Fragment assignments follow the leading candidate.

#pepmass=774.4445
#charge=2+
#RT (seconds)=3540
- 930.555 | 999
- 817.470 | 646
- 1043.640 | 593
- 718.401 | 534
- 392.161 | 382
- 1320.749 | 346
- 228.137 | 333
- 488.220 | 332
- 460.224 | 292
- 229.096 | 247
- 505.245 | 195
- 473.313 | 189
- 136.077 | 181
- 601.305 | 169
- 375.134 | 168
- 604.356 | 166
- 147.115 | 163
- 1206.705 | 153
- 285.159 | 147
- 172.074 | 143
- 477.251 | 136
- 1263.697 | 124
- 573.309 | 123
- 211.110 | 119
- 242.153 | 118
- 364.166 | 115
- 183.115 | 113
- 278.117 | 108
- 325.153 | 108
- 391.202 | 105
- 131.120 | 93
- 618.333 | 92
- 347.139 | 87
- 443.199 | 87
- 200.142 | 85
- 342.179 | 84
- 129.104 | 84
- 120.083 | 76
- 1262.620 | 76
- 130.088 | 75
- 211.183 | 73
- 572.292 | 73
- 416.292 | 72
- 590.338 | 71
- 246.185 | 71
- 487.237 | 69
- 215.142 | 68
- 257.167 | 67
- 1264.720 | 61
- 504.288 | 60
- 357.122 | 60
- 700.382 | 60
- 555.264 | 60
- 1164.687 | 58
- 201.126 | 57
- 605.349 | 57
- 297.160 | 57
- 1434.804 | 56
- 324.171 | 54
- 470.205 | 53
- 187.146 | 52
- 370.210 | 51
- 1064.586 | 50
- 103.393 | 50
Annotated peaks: y(9) at 930.555 | y(8) at 817.470 | y(10) at 1043.640 | y(7) at 718.401 | internal NGGY at 392.161 | y(13) at 1320.749 | b(2) at 228.137 | b(5)-17 at 488.220 | internal NGG at 229.096 | b(5) at 505.245 | y(5) at 473.313 | imm(Y) at 136.077 | b(6)-17 at 601.305 | y(6) at 604.356 | y(1) at 147.115 | y(11) at 1206.705 | b(3) at 285.159 | internal NG at 172.074 | a(5) at 477.251 | b(2)-17 at 211.110 | internal GGY at 278.117 | b(4)-17 at 325.153 | internal GGYI at 391.202 | b(6) at 618.333 | a(2) at 200.142 | b(4) at 342.179 | y(1)-18 at 129.104 | y(1)-17 at 130.088 | y(4) at 416.292 | a(6) at 590.338 | y(2) at 246.185 | b(5)-18 at 487.237 | a(3) at 257.167 | y(14) at 1434.804 | b(4)-18 at 324.171
Top hit: INGGYILVNMGGLVK
Confidence: very strong
Modified residues: none
Observed mass: 1546.874 Da

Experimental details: The sample: material: bacterial cells; medium: meat simulation medium; time: exponential growth phase. For digestion, trypsin was used. Acquired on Q Exactive HF-X with HCD.